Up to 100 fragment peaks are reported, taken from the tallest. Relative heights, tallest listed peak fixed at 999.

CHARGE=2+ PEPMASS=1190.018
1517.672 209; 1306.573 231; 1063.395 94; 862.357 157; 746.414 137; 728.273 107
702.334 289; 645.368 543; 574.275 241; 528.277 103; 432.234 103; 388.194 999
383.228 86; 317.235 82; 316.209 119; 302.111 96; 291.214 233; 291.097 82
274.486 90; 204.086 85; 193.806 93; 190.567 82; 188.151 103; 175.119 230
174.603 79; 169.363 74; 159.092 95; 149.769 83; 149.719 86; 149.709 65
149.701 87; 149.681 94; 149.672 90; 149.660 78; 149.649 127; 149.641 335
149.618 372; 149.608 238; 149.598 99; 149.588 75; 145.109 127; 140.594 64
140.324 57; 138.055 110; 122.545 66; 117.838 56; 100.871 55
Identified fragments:
175.119  y1
432.234  y3
1306.573  y11
1517.672  y13
388.194  b3
574.275  b4
702.334  b5
862.357  b6
188.151  a1
159.092  immonium W
145.109  intact tag
Peptide: (+144.10)-AGDWQC(+57.02)PNPGC(+57.02)GNQNFAWR - high, 90%
PTMs: an iTRAQ 4-plex tag on the N-terminus, carbamidomethylation on C6 and carbamidomethylation on C11
Monoisotopic mass: 2378.0191 Da
Explained intensity: 39%
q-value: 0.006
Protein match: RNA-binding protein EWS (Ewsr1, Q61545)
Species: Mus musculus

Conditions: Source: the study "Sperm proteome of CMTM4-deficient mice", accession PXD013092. The biological source of the sample is Mus musculus. Experimental condition: material: sperm; itraq mix: Cmtm4 knockout and wild type. Proteolysis was carried out with trypsin. Instrument used: Q Exactive.